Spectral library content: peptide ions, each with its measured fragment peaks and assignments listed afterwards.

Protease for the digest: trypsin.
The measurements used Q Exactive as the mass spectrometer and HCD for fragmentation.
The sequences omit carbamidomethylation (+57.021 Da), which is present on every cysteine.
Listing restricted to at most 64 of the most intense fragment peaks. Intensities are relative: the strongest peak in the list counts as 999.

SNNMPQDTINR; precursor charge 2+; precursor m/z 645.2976
    127.086 | 61
    128.094 | 92
    129.103 | 653
    130.087 | 100
    130.096 | 48
    136.076 | 67
    141.102 | 70
    147.113 | 230
    153.617 | 54
    155.118 | 52
    157.060 | 48
    157.134 | 77
    158.092 | 60 "y1-NH3"
    160.079 | 89
    169.134 | 172
    170.093 | 46
    171.112 | 62
    175.119 | 316 "y1"
    183.113 | 64
    185.056 | 136 "b2-NH3"
    185.163 | 59
    187.144 | 67 "int TI-CO"
    195.088 | 178
    197.130 | 61 "int TI-H2O"
    200.137 | 49
    202.082 | 705 "b2"
    204.135 | 59
    205.100 | 56
    209.088 | 72
    215.138 | 48 "int TI"
    218.097 | 66
    220.579 | 80
    255.107 | 63
    255.145 | 106
    272.135 | 79 "y2-NH3"
    272.172 | 291
    276.171 | 62
    290.158 | 69
    299.098 | 179 "b3-NH3"
    308.172 | 95
    316.125 | 340 "b3"
    337.114 | 67
    341.147 | 63 "int PQD"
    354.141 | 61
    422.223 | 61 "y7^2"
    446.276 | 51
    470.437 | 61
    503.293 | 298 "y4"
    529.232 | 64
    618.322 | 102 "y5"
    746.388 | 55
    843.431 | 999 "y7"
    861.318 | 101
    862.333 | 71
    935.414 | 107
    974.471 | 146 "y8"
    1016.470 | 59
    1057.457 | 88
    1066.027 | 63
    1277.778 | 60
Est. probability: 99%

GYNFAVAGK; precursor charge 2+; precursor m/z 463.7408
    120.081 | 49 "immonium F"
    127.050 | 13
    129.102 | 89 "y1-H2O"
    130.087 | 37 "y1-NH3"
    136.076 | 999 "immonium Y"
    141.102 | 18
    143.118 | 36 "int AV-CO"
    147.113 | 56 "y1"
    157.134 | 279
    158.092 | 24
    169.097 | 20
    171.113 | 20 "int AV"
    173.129 | 35
    175.119 | 103
    185.129 | 76
    186.123 | 49 "y2-H2O"
    187.108 | 15 "y2-NH3"
    193.097 | 509 "a2"
    204.134 | 141 "y2"
    207.113 | 73
    217.097 | 14
    219.113 | 38 "int FA"
    221.092 | 52 "b2"
    229.130 | 23
    233.128 | 63
    234.123 | 58 "int NF-CO"
    235.107 | 33
    245.092 | 26
    246.155 | 23
    249.160 | 21
    253.639 | 42
    261.124 | 43
    262.119 | 98 "int NF"
    275.171 | 242 "y3"
    277.154 | 13
    278.113 | 14 "int YN"
    303.171 | 18
    316.129 | 23
    318.181 | 31 "int FAV"
    331.208 | 12
    332.160 | 43
    333.156 | 141 "int NFA"
    335.134 | 16 "b3"
    348.192 | 26
    374.240 | 112 "y4"
    392.192 | 19
    409.220 | 40
    415.198 | 15
    432.223 | 32 "int NFAV"
    444.291 | 14
    445.277 | 97 "y5"
    489.247 | 66
    506.272 | 248
    515.315 | 19
    560.286 | 14
    577.310 | 122
    592.346 | 69 "y6"
    628.398 | 17
    689.363 | 44 "y7-NH3"
    706.389 | 87 "y7"
    728.441 | 21
    729.445 | 44
    740.372 | 171
    741.375 | 193
Est. probability: 99%

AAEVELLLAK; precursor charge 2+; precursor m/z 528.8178
    120.081 | 161
    129.102 | 434 "y1-H2O"
    130.086 | 221 "y1-NH3"
    136.076 | 57
    143.081 | 999 "b2"
    143.118 | 44
    147.113 | 370 "y1"
    155.082 | 62
    155.118 | 45
    173.092 | 204 "int AE-CO"
    183.113 | 468
    185.128 | 48 "int LA"
    197.128 | 64
    199.180 | 125 "int LL-CO"
    200.139 | 134 "y2-H2O"
    201.087 | 253 "int AE"
    201.123 | 341 "y2-NH3"
    204.134 | 97
    211.108 | 130 "int EV-H2O"
    215.139 | 120 "int EL-CO"
    218.150 | 505 "y2"
    225.098 | 64
    227.175 | 200 "int LL"
    229.118 | 259 "int EV"
    243.133 | 316 "int EL"
    244.131 | 56 "a3"
    270.109 | 52
    272.124 | 398 "b3"
    300.155 | 62 "int AEV"
    314.170 | 64
    317.218 | 87
    331.234 | 578 "y3"
    338.206 | 96 "int ELL-H2O"
    340.152 | 123 "int EVE-H2O"
    340.258 | 73 "int LLL"
    341.148 | 89
    342.202 | 272 "int VEL"
    356.217 | 291 "int ELL"
    358.161 | 167 "int EVE"
    359.159 | 48
    413.241 | 44
    425.239 | 69
    427.248 | 57
    444.318 | 386 "y4"
    451.292 | 50
    453.234 | 191
    455.286 | 149 "int VELL"
    469.303 | 96 "int ELLL"
    471.244 | 132 "int EVEL"
    544.307 | 58
    557.401 | 354 "y5"
    566.184 | 60
    566.320 | 77
    584.195 | 117
    584.330 | 142
    668.432 | 103 "y6-H2O"
    686.444 | 549 "y6"
    697.278 | 54
    697.410 | 43
    785.512 | 443 "y7"
    788.454 | 62
    896.542 | 76 "y8-H2O"
    914.552 | 243 "y8"
    985.592 | 46 "y9"
Est. probability: 99%

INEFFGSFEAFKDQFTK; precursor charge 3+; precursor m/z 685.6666
    120.081 | 999 "immonium F"
    129.102 | 315 "y1-H2O"
    130.087 | 102 "y1-NH3"
    136.076 | 57
    141.102 | 75
    143.118 | 45
    147.113 | 156 "y1"
    169.097 | 49
    169.133 | 59
    171.113 | 51
    175.119 | 103
    183.113 | 164
    199.181 | 46
    200.140 | 84 "a2"
    201.086 | 53 "int EA"
    201.124 | 47
    207.112 | 76
    211.108 | 131 "b2-NH3"
    215.140 | 49
    216.098 | 131 "int NE-CO"
    226.083 | 99 "int NE-H2O"
    228.134 | 323 "b2"
    231.113 | 56 "int FT-H2O"
    244.093 | 266 "int NE"
    248.160 | 128 "y2"
    249.124 | 159 "int FT"
    267.149 | 99 "int FF-CO"
    274.120 | 97 "int FGS-H2O"
    277.118 | 104 "int EF"
    292.130 | 84 "int FGS"
    295.143 | 55 "int FF"
    340.152 | 107 "b3-NH3"
    346.140 | 50
    357.177 | 124 "b3"
    374.134 | 67
    391.159 | 163 "int NEF"
    395.229 | 73 "y3"
    403.230 | 54
    441.211 | 59
    459.224 | 132
    516.316 | 110
    517.306 | 47
    523.287 | 102 "y4"
    624.406 | 54
    629.397 | 85
    630.391 | 71
    638.312 | 103 "y5"
    700.440 | 81
    701.423 | 94
    702.845 | 76 "y12^2"
    766.414 | 105 "y6"
    776.376 | 54 "y13^2"
    784.441 | 106
    785.427 | 50
    858.506 | 159
    897.521 | 57
    913.478 | 137 "y7"
    984.520 | 163 "y8"
    985.511 | 98
    1068.580 | 74
    1113.556 | 121 "y9"
    1160.620 | 103
    1260.638 | 71
    1404.680 | 90 "y12"
Est. probability: 99%

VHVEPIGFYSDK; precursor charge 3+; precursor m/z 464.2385
    120.081 | 929 "immonium F"
    129.102 | 284 "y1-H2O"
    130.086 | 191 "y1-NH3"
    136.076 | 791 "immonium Y"
    147.113 | 325 "y1"
    158.093 | 63
    164.118 | 70
    166.061 | 205
    169.097 | 61
    169.134 | 222
    175.119 | 118
    177.102 | 317 "int GF-CO"
    183.149 | 112
    186.124 | 65
    205.097 | 85 "int GF"
    209.140 | 158 "a2"
    214.119 | 86
    220.108 | 211
    223.107 | 43 "int YS-CO"
    226.119 | 73
    227.102 | 89 "int EP"
    237.135 | 999 "b2"
    244.129 | 65 "y2-H2O"
    251.103 | 60 "int YS"
    258.650 | 52
    262.140 | 348 "y2"
    265.129 | 51
    283.144 | 102
    323.138 | 47
    324.197 | 43
    326.172 | 144 "int VEP"
    331.162 | 62 "y3-H2O"
    336.203 | 511 "b3"
    344.166 | 179
    348.119 | 84 "int YSD-H2O"
    348.166 | 99 "int HVE-H2O"
    349.172 | 568 "y3"
    366.129 | 69 "int YSD"
    366.178 | 98 "int HVE"
    368.160 | 73 "int GFY"
    376.161 | 123
    390.210 | 59
    394.172 | 177
    401.679 | 50
    437.250 | 70
    442.228 | 50
    447.234 | 51 "b4-H2O"
    476.907 | 61
    477.243 | 68
    491.224 | 87
    494.225 | 89 "y4-H2O"
    503.238 | 41
    512.235 | 477 "y4"
    518.268 | 502
    548.765 | 43
    549.267 | 44
    557.770 | 112
    562.298 | 323 "b5"
    617.337 | 126
    659.304 | 97 "y5"
    714.390 | 85 "b7-H2O"
    716.324 | 512 "y6"
    732.404 | 57 "b7"
    767.312 | 41
Est. probability: 99%

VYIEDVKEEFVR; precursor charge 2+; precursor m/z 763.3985
    120.081 | 425 "immonium F"
    129.102 | 433
    130.065 | 92
    130.086 | 114
    136.076 | 999 "immonium Y"
    147.113 | 230
    153.067 | 77
    153.615 | 88
    175.119 | 252 "y1"
    183.113 | 84
    185.164 | 100
    209.094 | 88
    217.598 | 81
    226.120 | 83
    227.175 | 122
    233.163 | 81
    235.144 | 652 "a2"
    243.135 | 93 "int IE"
    248.569 | 95
    249.160 | 178
    262.141 | 125
    263.139 | 521 "b2"
    278.605 | 87
    358.161 | 102 "int IED"
    412.813 | 85
    458.246 | 125
    470.472 | 125
    524.197 | 94
    550.302 | 141 "y4"
    679.341 | 169 "y5"
    686.267 | 124
    807.435 | 162 "y6"
    850.418 | 102
    860.763 | 99
    906.505 | 160 "y7"
    933.514 | 127
    1021.526 | 306 "y8"
    1045.583 | 161
    1150.568 | 353 "y9"
    1197.607 | 141
    1263.668 | 182 "y10"
Est. probability: 99%